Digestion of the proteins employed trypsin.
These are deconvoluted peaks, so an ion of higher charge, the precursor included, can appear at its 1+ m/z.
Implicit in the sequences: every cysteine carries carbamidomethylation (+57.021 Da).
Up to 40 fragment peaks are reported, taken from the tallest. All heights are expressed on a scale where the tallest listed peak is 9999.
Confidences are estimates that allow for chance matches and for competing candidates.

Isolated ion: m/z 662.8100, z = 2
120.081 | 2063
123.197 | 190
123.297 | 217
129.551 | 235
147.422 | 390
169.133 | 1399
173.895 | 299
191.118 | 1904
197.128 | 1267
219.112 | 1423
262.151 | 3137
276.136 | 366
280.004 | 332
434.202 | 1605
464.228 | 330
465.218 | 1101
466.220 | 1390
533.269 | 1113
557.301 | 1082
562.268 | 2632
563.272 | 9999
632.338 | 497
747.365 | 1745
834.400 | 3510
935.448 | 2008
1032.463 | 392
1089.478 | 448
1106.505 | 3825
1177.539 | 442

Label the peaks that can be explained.
1106.505 → y11
834.400 → y8
262.151 → y2
120.081 → imm. F
935.448 → y9
191.118 → a2
747.365 → y7
434.202 → y4
219.112 → b2
533.269 → y5
632.338 → y6
1089.478 → y11-NH3
1177.539 → y12
1032.463 → y10-NH3
276.136 → b3

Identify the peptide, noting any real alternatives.
FAGNTSDVVGDSR (prob. 0.99)

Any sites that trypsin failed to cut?
Missed sites: 0.

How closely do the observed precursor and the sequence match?
By calculation the m/z is 662.8100, which means an error of 0.0 ppm.

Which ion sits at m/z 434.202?
m/z 434.202 is assigned as y4, that is, the last 4 residues (GDSR), charge 1+.

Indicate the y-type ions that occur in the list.
y2, y4, y5, y6, y7, y8, y9, y11 and y12.